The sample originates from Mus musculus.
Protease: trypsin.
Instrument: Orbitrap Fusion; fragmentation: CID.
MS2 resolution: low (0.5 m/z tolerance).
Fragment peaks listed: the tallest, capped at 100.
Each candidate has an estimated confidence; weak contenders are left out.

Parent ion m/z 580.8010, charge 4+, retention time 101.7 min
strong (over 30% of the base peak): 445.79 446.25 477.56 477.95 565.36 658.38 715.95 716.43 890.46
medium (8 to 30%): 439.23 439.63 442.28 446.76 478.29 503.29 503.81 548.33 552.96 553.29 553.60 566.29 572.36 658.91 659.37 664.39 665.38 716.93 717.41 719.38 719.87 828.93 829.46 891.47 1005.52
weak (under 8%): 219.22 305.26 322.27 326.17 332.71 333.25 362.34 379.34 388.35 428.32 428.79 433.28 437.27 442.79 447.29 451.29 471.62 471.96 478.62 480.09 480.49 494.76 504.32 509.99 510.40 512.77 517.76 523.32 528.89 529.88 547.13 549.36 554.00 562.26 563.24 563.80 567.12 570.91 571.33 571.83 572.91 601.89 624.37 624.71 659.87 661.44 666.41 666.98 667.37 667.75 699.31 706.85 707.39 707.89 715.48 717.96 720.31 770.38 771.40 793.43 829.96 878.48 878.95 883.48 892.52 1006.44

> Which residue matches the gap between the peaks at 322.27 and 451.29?
That is a gap of 129.02, so it matches glutamate (E) (residue mass 129.04).

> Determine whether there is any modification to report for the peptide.
Affirmative: an iTRAQ 8-plex tag on K9.

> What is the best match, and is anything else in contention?
GLHEFDALK[iTRAQ8plex]DPEVNEFR 99%

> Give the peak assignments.
322.27 → y2
437.27 → b4
439.63 → b9+++
442.28 → b8++
445.79 → y7++
451.29 → y3
477.95 → b10+++
503.29 → y8++
548.33 → y4-NH3
549.36 → y4-NH3 isotope
553.29 → b12+++
565.36 → y4
658.38 → b9++
664.39 → y5
665.38 → y5 isotope
699.31 → b6
715.95 → b10++
719.38 → y9++
770.38 → b7
771.40 → b7 isotope
793.43 → y6
828.93 → b12++
883.48 → b8
890.46 → y7
891.47 → y7 isotope
1005.52 → y8
1006.44 → y8 isotope

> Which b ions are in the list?
b4, b6, b7, b8, b9, b10 and b12.

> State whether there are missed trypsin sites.
1; cleavage was missed after K9.